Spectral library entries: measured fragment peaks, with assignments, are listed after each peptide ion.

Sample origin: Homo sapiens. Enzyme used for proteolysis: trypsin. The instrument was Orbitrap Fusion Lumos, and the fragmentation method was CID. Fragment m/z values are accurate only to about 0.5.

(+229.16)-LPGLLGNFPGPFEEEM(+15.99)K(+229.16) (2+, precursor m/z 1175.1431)
343.33 | 3 (b1+); 376.30 | 2 (y1+); 610.39 | 3 (b4+); 654.49 | 2;
699.40 | 2; 723.44 | 4 (b5+); 766.19 | 2; 780.41 | 2;
781.37 | 2; 846.36 | 2; 892.51 | 2; 894.61 | 6 (b7+);
895.58 | 2 (b7+ M+1); 972.11 | 10; 994.73 | 2; 995.62 | 3;
1002.89 | 3; 1004.11 | 19 (y16++); 1013.55 | 3 (a8+); 1041.64 | 13 (b8+);
1042.70 | 2 (b8+ M+1); 1052.53 | 3; 1060.57 | 2; 1064.41 | 2;
1066.20 | 3; 1072.18 | 2; 1077.07 | 2; 1082.94 | 2;
1100.19 | 3; 1102.37 | 2; 1103.78 | 2; 1107.87 | 2;
1108.99 | 3; 1112.39 | 2; 1120.74 | 2 (b9-H2O+); 1121.72 | 2 (b9-H2O+ M+1);
1131.46 | 3; 1134.36 | 9; 1135.15 | 3; 1136.51 | 3 (y7-H2O+);
1137.50 | 2; 1138.49 | 2; 1139.55 | 3; 1143.09 | 100;
1143.70 | 15; 1144.64 | 4; 1147.55 | 5; 1148.69 | 3;
1153.28 | 5; 1154.20 | 4; 1155.14 | 3; 1157.30 | 3;
1160.29 | 2; 1161.86 | 2; 1166.34 | 2; 1183.45 | 2;
1195.54 | 3 (b10+); 1211.52 | 4 (y8+); 1230.45 | 2; 1244.62 | 13;
1266.70 | 2; 1288.10 | 2; 1295.55 | 2; 1298.71 | 2;
1301.24 | 2; 1308.59 | 23 (y9+); 1309.63 | 4 (y9+ M+1); 1331.86 | 2;
1348.64 | 2; 1360.55 | 2; 1381.64 | 4; 1389.23 | 2;
1391.61 | 3; 1392.81 | 2; 1393.67 | 3; 1394.58 | 2;
1416.36 | 2; 1424.67 | 2; 1432.52 | 2; 1438.03 | 2;
1447.95 | 2; 1455.73 | 5 (y10+); 1456.60 | 2 (y10+ M+1); 1481.64 | 2;
1488.15 | 2; 1519.71 | 2; 1531.67 | 3; 1561.81 | 2;
1562.69 | 4; 1568.72 | 3 (b13+); 1569.71 | 4 (y11+); 1574.43 | 2;
1618.26 | 3; 1626.73 | 7 (y12+); 1627.80 | 2 (y12+ M+1); 1697.91 | 2 (b14+);
1717.65 | 3; 1739.74 | 2 (y13+); 1826.91 | 2 (b15+); 1942.90 | 7
Posterior probability: 0.99

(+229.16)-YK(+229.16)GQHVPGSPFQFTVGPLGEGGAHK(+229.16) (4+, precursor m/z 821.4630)
376.23 | 17 (y1+); 468.18 | 20; 522.98 | 17; 536.81 | 37 (b5++);
548.28 | 36; 576.45 | 30 (y10++); 586.58 | 100 (b6++); 587.43 | 25;
631.36 | 13; 633.60 | 14; 667.19 | 22; 672.67 | 78 (y18+++);
678.93 | 18; 691.34 | 14; 698.27 | 33 (y5+); 705.96 | 20;
706.67 | 15; 708.40 | 16; 712.33 | 15; 731.11 | 15;
737.04 | 13; 739.17 | 13; 756.61 | 12; 759.84 | 17;
767.58 | 13; 769.18 | 17; 770.80 | 15; 772.07 | 13;
773.13 | 15; 775.22 | 46; 776.79 | 14; 781.11 | 24;
783.44 | 26; 786.53 | 38; 787.89 | 20; 788.95 | 15;
789.87 | 84; 791.59 | 13; 795.41 | 38; 797.93 | 17;
799.99 | 65; 800.83 | 60; 801.69 | 14; 804.09 | 23;
806.83 | 62; 807.75 | 22; 808.74 | 16; 809.57 | 15;
810.54 | 31; 811.38 | 26; 812.16 | 28; 813.14 | 76;
814.37 | 23; 815.66 | 43; 854.99 | 18; 857.40 | 12;
861.78 | 15; 864.14 | 20; 866.59 | 15; 881.65 | 19;
884.47 | 16 (y7+); 899.85 | 12; 901.75 | 14; 904.26 | 29;
917.55 | 23 (b4-H2O+); 922.57 | 14; 924.44 | 21; 944.51 | 18;
967.51 | 25; 970.27 | 31; 983.39 | 21; 995.73 | 15;
1008.35 | 14 (y18++ or b14-H2O++); 1043.43 | 13; 1044.50 | 17; 1046.90 | 18;
1047.89 | 12; 1053.56 | 15; 1056.77 | 64 (y19++); 1057.41 | 60;
1058.22 | 40; 1067.42 | 22; 1094.75 | 20 (y9+); 1095.71 | 42;
1096.62 | 24; 1105.13 | 12; 1108.82 | 13; 1117.45 | 15;
1133.54 | 16; 1145.01 | 23; 1145.87 | 19; 1151.66 | 23 (y10+);
1152.70 | 29; 1153.44 | 25; 1154.25 | 26; 1155.48 | 22;
1171.59 | 12 (b6+); 1172.63 | 13; 1265.64 | 12; 1317.56 | 18
Posterior probability: 0.98